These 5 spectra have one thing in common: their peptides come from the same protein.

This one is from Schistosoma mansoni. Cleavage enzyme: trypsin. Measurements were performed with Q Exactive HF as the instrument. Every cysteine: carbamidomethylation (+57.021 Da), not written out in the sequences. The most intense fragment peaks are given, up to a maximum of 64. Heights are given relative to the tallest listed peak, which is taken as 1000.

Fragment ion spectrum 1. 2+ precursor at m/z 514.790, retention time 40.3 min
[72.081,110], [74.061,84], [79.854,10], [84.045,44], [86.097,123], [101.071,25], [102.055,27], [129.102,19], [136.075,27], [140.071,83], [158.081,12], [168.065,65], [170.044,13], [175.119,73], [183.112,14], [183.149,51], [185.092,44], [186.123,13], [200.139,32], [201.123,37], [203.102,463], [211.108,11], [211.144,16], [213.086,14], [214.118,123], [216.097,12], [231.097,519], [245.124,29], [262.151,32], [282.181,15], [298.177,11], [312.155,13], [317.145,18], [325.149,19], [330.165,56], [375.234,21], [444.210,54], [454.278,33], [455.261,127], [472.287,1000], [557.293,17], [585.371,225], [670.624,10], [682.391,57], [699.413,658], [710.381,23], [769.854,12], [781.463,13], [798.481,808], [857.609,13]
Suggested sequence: TEVNIPISR [99%]
Ion assignments:
m/z 72.081: imm. V
m/z 74.061: a1
m/z 84.045: imm. E-H2O
m/z 86.097: imm. L/I
m/z 102.055: imm. E
m/z 175.119: y1
m/z 183.112: int(IS-H2O)
m/z 183.149: int(IP-CO)
m/z 186.123: int(VN-CO)
m/z 201.123: int(IS)
m/z 203.102: a2
m/z 211.144: int(IP)
m/z 213.086: b2-H2O
m/z 214.118: int(VN)
m/z 231.097: b2
m/z 245.124: y2-NH3
m/z 262.151: y2
m/z 298.177: int(PIS)
m/z 312.155: b3-H2O
m/z 330.165: b3
m/z 375.234: y3
m/z 444.210: b4
m/z 454.278: y4-H2O
m/z 455.261: y4-NH3
m/z 472.287: y4
m/z 557.293: b5
m/z 585.371: y5
m/z 682.391: y6-NH3
m/z 699.413: y6
m/z 781.463: y7-NH3
m/z 798.481: y7

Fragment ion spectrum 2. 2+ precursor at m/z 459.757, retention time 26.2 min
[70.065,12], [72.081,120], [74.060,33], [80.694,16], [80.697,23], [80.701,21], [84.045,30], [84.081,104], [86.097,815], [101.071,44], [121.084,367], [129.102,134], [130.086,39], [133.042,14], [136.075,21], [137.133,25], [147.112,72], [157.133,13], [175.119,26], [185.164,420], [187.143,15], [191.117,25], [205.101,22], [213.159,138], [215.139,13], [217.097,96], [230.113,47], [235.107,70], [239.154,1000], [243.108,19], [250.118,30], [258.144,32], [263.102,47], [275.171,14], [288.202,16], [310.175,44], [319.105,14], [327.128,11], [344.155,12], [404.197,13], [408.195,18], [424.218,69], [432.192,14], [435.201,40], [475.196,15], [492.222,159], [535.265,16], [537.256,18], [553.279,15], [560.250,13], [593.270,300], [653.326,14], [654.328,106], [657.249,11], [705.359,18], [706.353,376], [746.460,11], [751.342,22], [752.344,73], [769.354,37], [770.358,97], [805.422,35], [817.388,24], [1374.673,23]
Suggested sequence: IVITGCQK [99%]
Ion assignments:
m/z 72.081: imm. V
m/z 74.060: imm. T
m/z 84.045: imm. Q-NH3
m/z 84.081: imm. K-NH3
m/z 86.097: imm. L/I
m/z 101.071: imm. Q
m/z 129.102: y1-H2O
m/z 130.086: y1-NH3
m/z 133.042: imm. C(cam)
m/z 147.112: y1
m/z 185.164: a2
m/z 187.143: int(IT-CO)
m/z 213.159: b2
m/z 215.139: int(IT)
m/z 258.144: y2-NH3
m/z 275.171: y2
m/z 319.105: int(TGC)
m/z 432.192: int(ITGC)
m/z 435.201: y3
m/z 475.196: y4-NH3
m/z 492.222: y4
m/z 593.270: y5
m/z 706.353: y6
m/z 805.422: y7

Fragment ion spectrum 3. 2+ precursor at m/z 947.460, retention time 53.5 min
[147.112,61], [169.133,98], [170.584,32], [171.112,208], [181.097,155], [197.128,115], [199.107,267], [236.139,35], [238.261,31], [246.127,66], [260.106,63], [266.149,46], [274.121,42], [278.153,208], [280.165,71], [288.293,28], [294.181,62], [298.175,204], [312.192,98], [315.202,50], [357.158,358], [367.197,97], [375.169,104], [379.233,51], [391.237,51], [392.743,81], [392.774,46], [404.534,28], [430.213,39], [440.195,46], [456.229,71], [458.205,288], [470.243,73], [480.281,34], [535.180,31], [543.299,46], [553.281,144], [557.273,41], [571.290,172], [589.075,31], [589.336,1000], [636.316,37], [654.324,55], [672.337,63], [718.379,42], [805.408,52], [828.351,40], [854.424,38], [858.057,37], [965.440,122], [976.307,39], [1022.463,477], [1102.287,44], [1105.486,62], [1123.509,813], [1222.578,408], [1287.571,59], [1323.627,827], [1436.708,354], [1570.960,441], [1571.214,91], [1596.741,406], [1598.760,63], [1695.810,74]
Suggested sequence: TPVCLTVTGCSEPTIMK [99%]
Ion assignments:
m/z 147.112: y1
m/z 169.133: int(PV-CO)
m/z 171.112: a2
m/z 181.097: b2-H2O
m/z 197.128: int(PV)
m/z 199.107: b2
m/z 246.127: int(CL-CO)
m/z 260.106: int(VC)
m/z 274.121: int(CL)
m/z 278.153: y2
m/z 280.165: b3-H2O
m/z 294.181: int(PTI-H2O)
m/z 298.175: b3
m/z 312.192: int(PTI)
m/z 357.158: int(PVC)
m/z 375.169: int(CLT)
m/z 391.237: y3
m/z 430.213: a4
m/z 440.195: b4-H2O
m/z 458.205: b4
m/z 470.243: int(PVCL)
m/z 543.299: a5
m/z 553.281: b5-H2O
m/z 571.290: b5
m/z 589.336: y5
m/z 654.324: b6-H2O
m/z 672.337: b6
m/z 718.379: y6
m/z 805.408: y7
m/z 965.440: y8
m/z 1022.463: y9
m/z 1123.509: y10
m/z 1222.578: y11
m/z 1287.571: b12-H2O
m/z 1323.627: y12
m/z 1436.708: y13
m/z 1596.741: y14
m/z 1598.760: b15-H2O
m/z 1695.810: y15

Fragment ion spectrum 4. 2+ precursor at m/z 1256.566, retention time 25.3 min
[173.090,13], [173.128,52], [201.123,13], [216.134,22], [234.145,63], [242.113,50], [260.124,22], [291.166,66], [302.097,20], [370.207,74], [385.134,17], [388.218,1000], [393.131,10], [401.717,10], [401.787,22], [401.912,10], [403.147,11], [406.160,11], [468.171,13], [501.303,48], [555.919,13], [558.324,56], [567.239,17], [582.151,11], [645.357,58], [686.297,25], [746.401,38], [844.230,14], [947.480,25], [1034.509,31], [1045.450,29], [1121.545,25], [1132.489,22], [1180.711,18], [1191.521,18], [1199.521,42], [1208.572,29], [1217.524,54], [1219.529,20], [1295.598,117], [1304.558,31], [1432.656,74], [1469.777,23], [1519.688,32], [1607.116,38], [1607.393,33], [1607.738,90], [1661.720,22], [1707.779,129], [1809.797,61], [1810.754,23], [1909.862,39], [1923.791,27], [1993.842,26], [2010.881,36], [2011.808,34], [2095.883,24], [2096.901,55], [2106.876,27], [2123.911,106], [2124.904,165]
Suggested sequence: TVDGETTTTSSHSSSSSNTSGLPGSK [99%]
Ion assignments:
m/z 173.128: a2
m/z 201.123: b2
m/z 216.134: y2-H2O
m/z 234.145: y2
m/z 242.113: int(PGS)
m/z 291.166: y3
m/z 302.097: int(DGE)
m/z 370.207: y4-H2O
m/z 388.218: y4
m/z 403.147: int(DGET)
m/z 501.303: y5
m/z 558.324: y6
m/z 645.357: y7
m/z 686.297: b7-H2O
m/z 746.401: y8
m/z 947.480: y10
m/z 1034.509: y11
m/z 1121.545: y12
m/z 1199.521: b12-H2O
m/z 1208.572: y13
m/z 1217.524: b12
m/z 1295.598: y14
m/z 1304.558: b13
m/z 1432.656: y15
m/z 1519.688: y16
m/z 1707.779: y18
m/z 1909.862: y20
m/z 1993.842: b21-H2O
m/z 2010.881: y21
m/z 2011.808: b21
m/z 2106.876: b22-H2O
m/z 2124.904: b22

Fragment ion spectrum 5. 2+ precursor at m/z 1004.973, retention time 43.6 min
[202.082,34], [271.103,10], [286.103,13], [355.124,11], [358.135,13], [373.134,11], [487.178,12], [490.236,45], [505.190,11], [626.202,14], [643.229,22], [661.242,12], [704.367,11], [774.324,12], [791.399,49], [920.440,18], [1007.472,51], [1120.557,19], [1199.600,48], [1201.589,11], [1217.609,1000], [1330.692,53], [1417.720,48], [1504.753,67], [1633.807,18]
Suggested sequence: NSSSESSIPLSESTIGGSNR [99%]
Ion assignments:
m/z 202.082: b2
m/z 271.103: b3-H2O
m/z 358.135: b4-H2O
m/z 487.178: b5-H2O
m/z 490.236: y5
m/z 505.190: b5
m/z 661.242: b7-H2O
m/z 704.367: y7
m/z 774.324: b8-H2O
m/z 791.399: y8
m/z 920.440: y9
m/z 1007.472: y10
m/z 1120.557: y11
m/z 1199.600: y12-H2O
m/z 1217.609: y12
m/z 1330.692: y13
m/z 1417.720: y14
m/z 1504.753: y15
m/z 1633.807: y16

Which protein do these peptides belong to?
Putative heat shock protein (G4V8X9).

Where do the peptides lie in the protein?
TEVNIPISR (6-14), NSSSESSIPLSESTIGGSNR (45-64), TVDGETTTTSSHSSSSSNTSGLPGSK (195-220), TPVCLTVTGCSEPTIMK (366-382), IVITGCQK (414-421).

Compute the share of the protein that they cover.
Residues covered: 80; residues in the protein: 467; coverage: 17%.